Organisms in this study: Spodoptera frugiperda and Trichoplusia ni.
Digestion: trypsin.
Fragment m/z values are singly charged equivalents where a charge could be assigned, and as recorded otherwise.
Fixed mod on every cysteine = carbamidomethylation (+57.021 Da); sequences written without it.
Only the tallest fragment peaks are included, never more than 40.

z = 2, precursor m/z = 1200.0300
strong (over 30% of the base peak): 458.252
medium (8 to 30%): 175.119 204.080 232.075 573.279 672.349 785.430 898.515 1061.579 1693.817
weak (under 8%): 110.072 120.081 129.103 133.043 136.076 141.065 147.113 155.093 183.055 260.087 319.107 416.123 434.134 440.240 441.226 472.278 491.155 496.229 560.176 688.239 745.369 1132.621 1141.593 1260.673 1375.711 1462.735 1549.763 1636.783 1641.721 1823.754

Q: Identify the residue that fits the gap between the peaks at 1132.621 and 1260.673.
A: The separation is 128.052, consistent with glutamine (Q) at residue mass 128.059.

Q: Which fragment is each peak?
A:
- y1, 175.119
- y3, 458.252
- y4, 573.279
- y5, 672.349
- y6, 785.430
- y7, 898.515
- y8, 1061.579
- y9, 1132.621
- y10, 1260.673
- y11, 1375.711
- y12, 1462.735
- y13, 1549.763
- y14, 1636.783
- y15, 1693.817
- b2, 232.075
- b3, 319.107
- b4, 434.134
- b5, 491.155
- y3-H2O, 440.240
- y3-NH3, 441.226
- b4-H2O, 416.123
- b6-H2O, 560.176
- b7-H2O, 688.239
- a1, 133.043
- a2, 204.080
- int SDG, 260.087
- immonium Y, 136.076

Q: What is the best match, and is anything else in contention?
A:
1. CASDGSQGSSSDQAYLIVDPWR: 99%